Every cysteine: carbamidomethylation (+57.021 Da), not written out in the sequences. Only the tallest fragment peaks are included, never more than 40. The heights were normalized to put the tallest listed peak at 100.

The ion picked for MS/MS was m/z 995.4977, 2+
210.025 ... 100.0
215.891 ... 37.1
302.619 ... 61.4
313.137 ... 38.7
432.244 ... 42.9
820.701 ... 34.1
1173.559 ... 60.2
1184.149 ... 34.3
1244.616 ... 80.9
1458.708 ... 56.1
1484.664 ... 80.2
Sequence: ISIAM(ox)DVASSEFYKADVK - 0.60 / none of these - 0.40
Assignments:
mz,ion
1244.62,y11
1173.56,y10
1458.71,y13
432.24,y4

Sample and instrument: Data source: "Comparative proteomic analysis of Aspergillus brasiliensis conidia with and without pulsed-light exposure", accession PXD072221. The biological source of the sample is Aspergillus brasiliensis CBS 101740. Sample conditions: strain: CBS 101740; material: conidia; treatment: untreated control; dose: 0 J/cm2. Protein digestion was performed with trypsin. Note that the instrument was Q Exactive HF.